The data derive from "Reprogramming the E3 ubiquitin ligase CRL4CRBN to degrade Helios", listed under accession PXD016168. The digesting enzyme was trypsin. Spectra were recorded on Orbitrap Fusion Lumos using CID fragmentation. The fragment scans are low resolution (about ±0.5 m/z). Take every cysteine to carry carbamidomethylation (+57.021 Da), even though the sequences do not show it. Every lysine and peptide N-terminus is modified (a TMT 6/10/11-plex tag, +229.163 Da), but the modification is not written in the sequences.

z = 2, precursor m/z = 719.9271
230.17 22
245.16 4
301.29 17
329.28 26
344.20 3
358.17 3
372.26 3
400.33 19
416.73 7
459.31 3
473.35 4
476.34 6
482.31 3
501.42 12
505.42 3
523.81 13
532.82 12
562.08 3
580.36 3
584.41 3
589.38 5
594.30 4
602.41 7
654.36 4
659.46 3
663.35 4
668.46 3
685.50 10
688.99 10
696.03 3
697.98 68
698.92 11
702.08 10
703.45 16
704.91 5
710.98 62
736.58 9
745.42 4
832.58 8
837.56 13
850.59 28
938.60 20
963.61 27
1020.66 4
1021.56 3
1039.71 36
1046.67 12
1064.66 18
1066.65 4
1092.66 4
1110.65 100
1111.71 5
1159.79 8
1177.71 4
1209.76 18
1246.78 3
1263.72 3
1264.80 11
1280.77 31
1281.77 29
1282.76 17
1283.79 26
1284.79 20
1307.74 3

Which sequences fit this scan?
- VATTTFITLSR [high]

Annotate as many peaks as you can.
1110.65 y10; 710.98 precursor-H2O 2+; 1039.71 y9; 850.59 b6; 963.61 b7; 329.28 b1; 938.60 y8; 400.33 b2; 1064.66 b8; 301.29 a1; 703.45 b5; 837.56 y7; 501.42 b3; 1046.67 b8-H2O; 1264.80 b10; 685.50 b5-H2O; 736.58 y6; 832.58 b6-H2O; 1159.79 b9-H2O; 602.41 b4; 476.34 y4; 589.38 y5; 1111.71 y10 isotope; 1092.66 y10-H2O; 473.35 a3; 245.16 y2-NH3; 1177.71 b9; 459.31 y4-NH3; 358.17 y3-NH3; 584.41 b4-H2O; 1246.78 b10-H2O; 372.26 a2

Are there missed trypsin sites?
It has none.

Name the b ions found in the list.
b1, b2, b3, b4, b5, b6, b7, b8, b9 and b10.